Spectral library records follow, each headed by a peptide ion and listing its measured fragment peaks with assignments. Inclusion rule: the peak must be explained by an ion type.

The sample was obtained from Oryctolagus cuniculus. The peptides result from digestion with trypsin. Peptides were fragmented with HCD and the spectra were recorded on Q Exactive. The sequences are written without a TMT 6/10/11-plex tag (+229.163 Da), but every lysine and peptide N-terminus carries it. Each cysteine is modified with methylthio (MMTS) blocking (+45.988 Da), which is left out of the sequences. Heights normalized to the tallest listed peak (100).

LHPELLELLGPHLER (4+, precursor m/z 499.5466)
(102.055 20)(Imm-E)  (110.072 88)(Imm-H)  (112.087 8)(Imm-R-NH3)  (175.119 34)(y1)  (199.108 37)(int(PE-CO))  (199.180 32)(int(LL-CO))  (207.124 9)(int(HP-CO))  (215.139 50)(int(EL-CO))  (227.102 62)(int(PE))  (227.175 19)(int(LL))
(230.171 54)(intact tag)  (235.118 20)(int(HP))  (243.134 52)(int(EL))  (251.150 16)(int(HL))  (277.656 14)(y4²⁺)  (292.140 11)(int(GPH))  (304.162 9)(y2)  (315.260 40)(a1)  (340.187 17)(int(PEL))  (343.253 79)(b1)
(353.707 50)(b4²⁺)  (354.692 13)(y6²⁺)  (356.218 16)(int(ELL))  (405.224 9)(int(LGPH))  (410.251 42)(b5²⁺)  (417.246 38)(y3)  (452.317 22)(a2)  (480.313 100)(b2)  (531.313 28)(b7²⁺)  (554.304 15)(y4)
(651.357 26)(y5)  (708.377 50)(y6)  (821.461 29)(y7)  (934.547 14)(y8)  (1063.588 14)(y9)
Chance of being right: 99%

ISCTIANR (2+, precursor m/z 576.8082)
(112.087 20)(Imm-R-NH3)  (157.108 2)(y1-H2O)  (158.092 23)(y1-NH3)  (175.119 76)(y1)  (185.129 4)(int(IA))  (186.087 6)(int(AN))  (187.144 5)(int(TI-CO))  (215.139 3)(int(TI))  (230.170 100)(intact tag)  (272.135 20)(y2-NH3)
(286.176 3)(int(TIA))  (289.162 8)(y2)  (315.259 35)(a1)  (320.073 7)(int(SCT-H2O))  (338.083 8)(int(SCT))  (343.173 10)(y3-NH3)  (343.254 25)(b1)  (360.199 6)(y3)  (402.292 3)(a2)  (430.286 18)(b2)
(451.168 7)(int(SCTI))  (456.256 3)(y4-NH3)  (473.284 10)(y4)  (551.288 2)(a3)  (557.302 2)(y5-NH3)  (567.802 5)(precursor-H2O²⁺)  (568.297 6)(precursor-NH3²⁺)  (574.332 4)(y5)  (579.283 18)(b3)  (652.335 12)(a4)
(662.321 11)(b4-H2O)  (680.331 58)(b4)  (723.328 5)(y6)  (765.419 9)(a5)  (775.406 3)(b5-H2O)  (793.413 22)(b5)  (810.360 30)(y7)  (864.451 7)(b6)  (978.490 4)(b7)
Chance of being right: 99%

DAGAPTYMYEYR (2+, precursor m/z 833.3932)
(104.053 13)(Imm-M)  (112.087 6)(Imm-R-NH3)  (136.076 100)(Imm-Y)  (158.092 25)(y1-NH3)  (175.119 57)(y1)  (181.097 5)(int(PT-H2O))  (199.107 6)(int(PT))  (230.170 34)(intact tag)  (265.118 10)(int(TY))  (267.115 7)(int(YM-CO))
(275.101 5)(int(YE-H2O))  (293.113 9)(int(YE))  (295.111 8)(int(YM))  (321.155 19)(y2-NH3)  (338.182 64)(y2)  (344.159 7)(int(PTY-H2O))  (345.197 53)(b1)  (362.170 15)(int(PTY))  (388.239 14)(a2)  (416.234 20)(b2)
(424.154 4)(int(MYE))  (445.261 6)(a3)  (467.224 7)(y3)  (473.254 39)(b3)  (493.209 8)(int(PTYM))  (516.298 33)(a4)  (544.292 64)(b4)  (630.283 8)(y4)  (714.399 7)(a6)  (724.380 10)(b6-H2O)
(742.393 21)(b6)  (761.327 7)(y5)  (877.460 9)(a7)  (905.457 28)(b7)  (924.391 6)(y6)  (1036.491 16)(b8)  (1122.489 20)(y8)  (1250.548 9)(y10)  (1321.587 35)(y11)  (1328.593 6)(b10)
Chance of being right: 99%

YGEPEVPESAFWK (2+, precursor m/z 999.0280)
(227.102 23)(int(EP))  (230.170 100)(intact tag)  (314.137 10)(int(PES))  (365.237 15)(a1)  (376.275 37)(y1)  (393.234 23)(b1)  (450.254 21)(b2)  (551.300 42)(a3)  (562.355 26)(y2)  (579.296 50)(b3)
(777.393 13)(a5)  (805.391 46)(b5)  (867.491 18)(y5)  (904.457 20)(b6)  (1093.587 57)(y7)  (1418.754 15)(y10)
Chance of being right: 99%

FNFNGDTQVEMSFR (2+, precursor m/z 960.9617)
(101.071 8)(Imm-Q)  (112.087 8)(Imm-R-NH3)  (120.081 21)(Imm-F)  (158.092 11)(y1-NH3)  (175.119 52)(y1)  (230.113 8)(int(TQ))  (230.170 100)(intact tag)  (235.107 9)(int(SF))  (322.186 10)(y2)  (349.243 23)(a1)
(377.238 19)(b1)  (491.281 30)(b2)  (540.257 22)(y4)  (610.356 12)(a3)  (638.349 13)(b3)  (924.441 25)(b6)  (997.474 39)(y8)  (1153.535 14)(b8)
Chance of being right: 99%